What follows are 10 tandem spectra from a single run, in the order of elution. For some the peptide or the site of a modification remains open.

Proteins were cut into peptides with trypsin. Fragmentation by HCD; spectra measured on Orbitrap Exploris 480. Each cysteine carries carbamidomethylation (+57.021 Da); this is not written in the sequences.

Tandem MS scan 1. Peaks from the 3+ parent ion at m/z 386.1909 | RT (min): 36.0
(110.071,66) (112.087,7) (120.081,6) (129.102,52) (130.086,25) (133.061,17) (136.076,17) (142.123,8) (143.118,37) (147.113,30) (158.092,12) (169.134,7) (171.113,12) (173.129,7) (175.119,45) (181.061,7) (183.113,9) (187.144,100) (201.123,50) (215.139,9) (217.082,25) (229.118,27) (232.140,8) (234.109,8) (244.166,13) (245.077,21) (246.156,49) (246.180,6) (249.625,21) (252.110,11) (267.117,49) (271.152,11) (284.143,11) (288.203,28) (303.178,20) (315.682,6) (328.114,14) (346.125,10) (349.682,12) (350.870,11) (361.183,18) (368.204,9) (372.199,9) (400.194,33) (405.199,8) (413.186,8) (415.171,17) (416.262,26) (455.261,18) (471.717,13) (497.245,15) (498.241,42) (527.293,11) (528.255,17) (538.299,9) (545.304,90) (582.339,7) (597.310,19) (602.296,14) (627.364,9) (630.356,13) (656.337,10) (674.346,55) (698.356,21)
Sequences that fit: {"TIDETVHN[Deamidated]AR": 0.99}
Monoisotopic mass: 1155.5520 Da
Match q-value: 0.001
Order taken from the database: D3-E4
Marked peaks:
mz,ion
175.119,y1
246.156,y2
361.183,y3
498.241,y4
249.625,y4^2
597.310,y5
698.356,y6
349.682,y6^2
471.717,y8^2
528.255,y9^2
215.139,b2
158.092,y1-17
405.199,y7-18^2
187.144,a2
328.114,internal DET-18
346.125,internal DET
110.071,H immonium
112.087,R-17 immonium

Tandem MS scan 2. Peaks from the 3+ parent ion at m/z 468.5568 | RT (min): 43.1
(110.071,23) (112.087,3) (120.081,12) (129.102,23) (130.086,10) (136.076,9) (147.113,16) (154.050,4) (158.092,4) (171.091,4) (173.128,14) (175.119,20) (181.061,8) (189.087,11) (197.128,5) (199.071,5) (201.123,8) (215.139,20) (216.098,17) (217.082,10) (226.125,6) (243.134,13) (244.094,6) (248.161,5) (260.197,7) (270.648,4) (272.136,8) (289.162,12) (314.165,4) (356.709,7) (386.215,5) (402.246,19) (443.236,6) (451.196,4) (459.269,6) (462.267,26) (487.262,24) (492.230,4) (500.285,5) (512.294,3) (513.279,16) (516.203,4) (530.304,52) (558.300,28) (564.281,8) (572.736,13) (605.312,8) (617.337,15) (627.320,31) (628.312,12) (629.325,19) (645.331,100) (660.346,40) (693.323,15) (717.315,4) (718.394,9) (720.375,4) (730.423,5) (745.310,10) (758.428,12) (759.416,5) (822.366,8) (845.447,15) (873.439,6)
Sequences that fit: {"RDEN[Deamidated]GTAHFDLK": 0.65}
Marked peaks:
mz,ion
147.113,y1
260.197,y2
272.136,b2
516.203,b4
745.310,b7
572.736,b10^2
129.102,y1-18
130.086,y1-17
717.315,a7
110.071,H immonium
112.087,R-17 immonium
120.081,F immonium

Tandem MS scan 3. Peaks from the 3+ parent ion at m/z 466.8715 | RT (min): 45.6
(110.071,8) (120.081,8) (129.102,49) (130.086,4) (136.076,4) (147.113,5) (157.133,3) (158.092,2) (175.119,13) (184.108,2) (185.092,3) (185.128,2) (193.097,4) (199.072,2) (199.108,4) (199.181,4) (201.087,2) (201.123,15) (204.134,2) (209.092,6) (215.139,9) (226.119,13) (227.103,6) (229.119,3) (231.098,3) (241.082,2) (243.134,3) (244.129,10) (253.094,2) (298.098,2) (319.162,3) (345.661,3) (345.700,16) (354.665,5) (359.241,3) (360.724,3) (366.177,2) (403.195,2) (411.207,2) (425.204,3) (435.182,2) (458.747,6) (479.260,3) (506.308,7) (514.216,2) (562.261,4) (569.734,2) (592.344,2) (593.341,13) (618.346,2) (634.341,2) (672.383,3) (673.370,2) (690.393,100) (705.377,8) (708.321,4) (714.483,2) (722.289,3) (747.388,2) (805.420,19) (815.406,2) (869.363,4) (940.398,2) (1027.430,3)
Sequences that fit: {"LEESAFCHYDK": 0.99}
Monoisotopic mass: 1397.5922 Da
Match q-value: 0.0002
Order taken from the database: L1-E2, Y9-D10
Marked peaks:
mz,ion
147.113,y1
425.204,y3
562.261,y4
722.289,y5
869.363,y6
435.182,y6^2
940.398,y7
1027.430,y8
514.216,y8^2
243.134,b2
129.102,y1-18
130.086,y1-17
244.129,y2-18
569.734,y9-18^2
215.139,a2
110.071,H immonium
120.081,F immonium
136.076,Y immonium

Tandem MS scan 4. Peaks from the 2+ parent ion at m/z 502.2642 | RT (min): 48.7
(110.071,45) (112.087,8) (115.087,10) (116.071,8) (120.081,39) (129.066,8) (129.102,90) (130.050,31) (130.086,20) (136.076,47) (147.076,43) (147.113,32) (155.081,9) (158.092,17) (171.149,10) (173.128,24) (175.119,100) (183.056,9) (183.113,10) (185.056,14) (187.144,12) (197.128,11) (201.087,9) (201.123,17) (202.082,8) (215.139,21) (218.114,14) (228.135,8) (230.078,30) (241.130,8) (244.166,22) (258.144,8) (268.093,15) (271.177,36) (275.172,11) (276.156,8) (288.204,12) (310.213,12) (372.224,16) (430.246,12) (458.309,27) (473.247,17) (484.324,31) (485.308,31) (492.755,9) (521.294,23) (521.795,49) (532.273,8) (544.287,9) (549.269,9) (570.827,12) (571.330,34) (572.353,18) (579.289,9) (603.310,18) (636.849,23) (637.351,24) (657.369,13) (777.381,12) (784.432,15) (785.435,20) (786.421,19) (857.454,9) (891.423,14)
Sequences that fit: {"KPGFNIEAQ": 0.80}
Marked peaks:
mz,ion
147.076,y1
218.114,y2
430.246,b4
544.287,b5
657.369,b6
786.421,b7
857.454,b8
129.066,y1-18
130.050,y1-17
201.087,y2-17
120.081,F immonium

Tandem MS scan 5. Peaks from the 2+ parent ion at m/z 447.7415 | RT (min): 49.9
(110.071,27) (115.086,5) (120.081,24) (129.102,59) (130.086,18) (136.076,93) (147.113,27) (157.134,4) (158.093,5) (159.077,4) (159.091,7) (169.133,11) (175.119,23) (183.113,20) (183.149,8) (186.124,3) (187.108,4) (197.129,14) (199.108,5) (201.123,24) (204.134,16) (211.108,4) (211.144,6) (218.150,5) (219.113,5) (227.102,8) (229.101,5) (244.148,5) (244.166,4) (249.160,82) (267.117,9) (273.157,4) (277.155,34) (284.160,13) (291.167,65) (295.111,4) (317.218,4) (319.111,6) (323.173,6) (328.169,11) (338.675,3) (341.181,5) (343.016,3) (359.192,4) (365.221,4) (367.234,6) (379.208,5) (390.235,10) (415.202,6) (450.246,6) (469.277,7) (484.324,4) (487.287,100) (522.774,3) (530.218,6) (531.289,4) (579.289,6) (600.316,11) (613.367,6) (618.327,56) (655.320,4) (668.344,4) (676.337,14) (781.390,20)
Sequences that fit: {"IYMPVSGK": 0.99}
Monoisotopic mass: 893.4681 Da
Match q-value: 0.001
Order taken from the database: none
Marked peaks:
mz,ion
147.113,y1
204.134,y2
291.167,y3
390.235,y4
487.287,y5
244.148,y5^2
618.327,y6
781.390,y7
277.155,b2
129.102,y1-18
130.086,y1-17
186.124,y2-18
187.108,y2-17
273.157,y3-18
469.277,y5-18
600.316,y6-18
249.160,a2
169.133,internal PV-28
197.129,internal PV
229.101,internal MP
267.117,internal YM-28
284.160,internal PVS
295.111,internal YM
328.169,internal MPV
341.181,internal PVSG
415.202,internal MPVS
136.076,Y immonium

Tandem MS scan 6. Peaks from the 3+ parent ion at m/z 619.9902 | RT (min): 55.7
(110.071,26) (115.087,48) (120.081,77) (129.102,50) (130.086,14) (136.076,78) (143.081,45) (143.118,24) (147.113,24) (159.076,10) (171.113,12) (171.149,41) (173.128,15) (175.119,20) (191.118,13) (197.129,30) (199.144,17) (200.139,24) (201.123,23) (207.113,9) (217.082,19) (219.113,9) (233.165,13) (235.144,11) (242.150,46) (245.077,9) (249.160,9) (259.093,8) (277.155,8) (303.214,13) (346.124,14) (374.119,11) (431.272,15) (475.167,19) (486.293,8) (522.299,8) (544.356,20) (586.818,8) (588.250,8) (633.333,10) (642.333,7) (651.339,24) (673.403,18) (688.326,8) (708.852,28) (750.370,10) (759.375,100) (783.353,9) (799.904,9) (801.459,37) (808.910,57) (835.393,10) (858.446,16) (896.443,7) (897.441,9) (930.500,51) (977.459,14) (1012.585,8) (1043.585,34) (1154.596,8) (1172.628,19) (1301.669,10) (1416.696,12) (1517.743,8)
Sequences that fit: {"AAVVTDEELEQELQRK": 0.99}
Monoisotopic mass: 1856.9480 Da
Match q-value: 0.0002
Order taken from the database: none
Marked peaks:
mz,ion
147.113,y1
303.214,y2
431.272,y3
544.356,y4
673.403,y5
801.459,y6
930.500,y7
1043.585,y8
522.299,y8^2
1172.628,y9
586.818,y9^2
1301.669,y10
651.339,y10^2
1416.696,y11
708.852,y11^2
1517.743,y12
759.375,y12^2
808.910,y13^2
858.446,y14^2
143.081,b2
242.150,b3
129.102,y1-18
130.086,y1-17
642.333,y10-18^2
750.370,y12-18^2
799.904,y13-18^2
115.087,a2
143.118,internal AV-28
171.113,internal AV
171.149,internal VV-28
173.128,internal VT-28
199.144,internal VV
201.123,internal VT
217.082,internal TD
245.077,internal DE
259.093,internal EE
346.124,internal TDE
374.119,internal DEE
475.167,internal TDEE

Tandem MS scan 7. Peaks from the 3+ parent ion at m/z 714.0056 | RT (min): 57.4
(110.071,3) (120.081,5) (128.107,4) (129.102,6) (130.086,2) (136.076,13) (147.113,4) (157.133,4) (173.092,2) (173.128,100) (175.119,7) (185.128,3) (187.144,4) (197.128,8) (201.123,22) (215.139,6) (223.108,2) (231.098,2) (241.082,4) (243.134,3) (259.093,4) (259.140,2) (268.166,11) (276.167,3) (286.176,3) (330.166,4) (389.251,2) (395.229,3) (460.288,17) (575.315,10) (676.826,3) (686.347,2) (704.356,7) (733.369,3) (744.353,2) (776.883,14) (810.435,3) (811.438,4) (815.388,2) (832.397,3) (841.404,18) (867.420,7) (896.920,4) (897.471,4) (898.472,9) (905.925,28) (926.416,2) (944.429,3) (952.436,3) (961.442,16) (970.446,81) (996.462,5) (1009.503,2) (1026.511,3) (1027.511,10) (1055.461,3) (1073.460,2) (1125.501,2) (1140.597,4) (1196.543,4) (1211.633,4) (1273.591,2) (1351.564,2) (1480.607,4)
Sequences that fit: {"SIEEESLRAEEYEDALTR": 0.99}
Monoisotopic mass: 2138.9968 Da
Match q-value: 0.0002
Order taken from the database: S1-I2
Marked peaks:
mz,ion
175.119,y1
276.167,y2
389.251,y3
460.288,y4
575.315,y5
704.356,y6
867.420,y7
996.462,y8
1125.501,y9
1196.543,y10
676.826,y11^2
733.369,y12^2
776.883,y13^2
841.404,y14^2
905.925,y15^2
970.446,y16^2
201.123,b2
330.166,b3
1273.591,b11
259.140,y2-17
686.347,y6-18
832.397,y14-18^2
896.920,y15-18^2
961.442,y16-18^2
173.128,a2
157.133,internal AL-28
185.128,internal AL
187.144,internal LT-28
197.128,internal LT-18
215.139,internal LT
231.098,internal EE-28
241.082,internal EE-18
243.134,internal IE
259.093,internal EE
268.166,internal ALT-18
286.176,internal ALT
136.076,Y immonium

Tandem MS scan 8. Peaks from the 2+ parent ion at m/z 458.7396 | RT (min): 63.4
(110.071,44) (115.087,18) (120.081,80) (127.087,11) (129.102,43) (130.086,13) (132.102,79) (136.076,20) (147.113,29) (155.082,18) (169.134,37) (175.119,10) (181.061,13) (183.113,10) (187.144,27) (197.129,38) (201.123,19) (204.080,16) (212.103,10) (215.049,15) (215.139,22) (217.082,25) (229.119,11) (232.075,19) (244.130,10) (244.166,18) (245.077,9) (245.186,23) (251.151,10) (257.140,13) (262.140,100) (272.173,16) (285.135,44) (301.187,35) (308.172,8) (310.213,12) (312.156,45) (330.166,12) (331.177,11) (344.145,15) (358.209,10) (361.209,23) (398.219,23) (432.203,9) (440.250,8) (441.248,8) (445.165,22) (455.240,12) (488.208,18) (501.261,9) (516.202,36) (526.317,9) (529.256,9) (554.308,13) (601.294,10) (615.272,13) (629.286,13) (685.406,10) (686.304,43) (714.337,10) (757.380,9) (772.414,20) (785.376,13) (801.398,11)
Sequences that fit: {"ACFHIGVL": 0.95}
Monoisotopic mass: 915.4637 Da
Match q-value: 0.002
Order taken from the database: A1-C2, F3-H4
Marked peaks:
mz,ion
132.102,y1
685.406,y6
232.075,b2
516.202,b4
629.286,b5
686.304,b6
785.376,b7
204.080,a2
488.208,a4
601.294,a5
757.380,a7
308.172,internal HIG
398.219,internal FHI
445.165,internal CFH
455.240,internal FHIG
110.071,H immonium
120.081,F immonium

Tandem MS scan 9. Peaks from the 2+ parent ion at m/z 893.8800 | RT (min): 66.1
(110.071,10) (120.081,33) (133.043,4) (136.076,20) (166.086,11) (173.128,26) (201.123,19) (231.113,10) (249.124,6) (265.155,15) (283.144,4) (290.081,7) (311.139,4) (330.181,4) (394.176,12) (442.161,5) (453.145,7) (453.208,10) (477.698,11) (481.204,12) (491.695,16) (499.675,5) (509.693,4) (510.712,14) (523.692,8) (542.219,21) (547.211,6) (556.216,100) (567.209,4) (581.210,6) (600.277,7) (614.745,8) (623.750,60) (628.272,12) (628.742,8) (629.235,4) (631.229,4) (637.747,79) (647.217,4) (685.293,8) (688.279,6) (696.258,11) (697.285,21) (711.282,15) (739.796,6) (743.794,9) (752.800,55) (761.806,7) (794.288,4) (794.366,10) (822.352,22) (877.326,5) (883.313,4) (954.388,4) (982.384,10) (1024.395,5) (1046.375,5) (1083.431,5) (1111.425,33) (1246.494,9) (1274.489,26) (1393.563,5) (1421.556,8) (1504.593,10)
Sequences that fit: {"IDDHFGHCEYFTVF": 0.99}
Monoisotopic mass: 1785.7457 Da
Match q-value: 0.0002
Order taken from the database: I1-H4
Marked peaks:
mz,ion
166.086,y1
265.155,y2
481.204,b4
628.272,b5
685.293,b6
822.352,b7
982.384,b8
491.695,b8^2
1111.425,b9
556.216,b9^2
1274.489,b10
637.747,b10^2
1421.556,b11
711.282,b11^2
761.806,b12^2
547.211,b9-18^2
628.742,b10-18^2
1504.593,b12-18
752.800,b12-18^2
201.123,a2
453.208,a4
600.277,a5
954.388,a8
1083.431,a9
1246.494,a10
1393.563,a11
231.113,internal FT-18
249.124,internal FT
283.144,internal YF-28
290.081,internal CE
311.139,internal YF
453.145,internal CEY
110.071,H immonium
120.081,F immonium
133.043,C(cam) immonium
136.076,Y immonium

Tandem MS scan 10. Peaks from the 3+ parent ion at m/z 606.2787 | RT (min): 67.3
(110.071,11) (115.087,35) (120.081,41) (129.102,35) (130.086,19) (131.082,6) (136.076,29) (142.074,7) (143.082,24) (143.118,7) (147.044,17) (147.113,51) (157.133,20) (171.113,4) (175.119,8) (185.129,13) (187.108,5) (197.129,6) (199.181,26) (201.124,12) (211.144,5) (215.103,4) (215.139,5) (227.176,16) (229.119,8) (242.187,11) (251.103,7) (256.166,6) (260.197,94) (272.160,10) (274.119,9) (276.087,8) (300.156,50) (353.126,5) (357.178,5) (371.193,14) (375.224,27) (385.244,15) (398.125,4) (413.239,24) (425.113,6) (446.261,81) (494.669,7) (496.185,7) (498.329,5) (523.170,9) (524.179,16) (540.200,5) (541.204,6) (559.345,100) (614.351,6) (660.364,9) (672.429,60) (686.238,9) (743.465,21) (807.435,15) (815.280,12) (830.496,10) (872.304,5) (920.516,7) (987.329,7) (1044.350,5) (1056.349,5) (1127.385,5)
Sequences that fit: {"AALDVYEGDSALIADIK plus an iron(III) ion in place of three protons (+52.911 Da), site not determined": 0.90}
Marked peaks:
mz,ion
147.113,y1
260.197,y2
375.224,y3
446.261,y4
559.345,y5
672.429,y6
743.465,y7
830.496,y8
143.082,b2
256.166,b3
523.170,b5
686.238,b6
815.280,b7
872.304,b8
987.329,b9
129.102,y1-18
130.086,y1-17
242.187,y2-18
1056.349,b10-18
1127.385,b11-18
115.087,a2
157.133,internal AL-28
185.129,internal AL
199.181,internal LI-28
201.124,internal DI-28
227.176,internal LI
229.119,internal DI
272.160,internal SAL
300.156,internal IAD
385.244,internal SALI
413.239,internal LIAD
136.076,Y immonium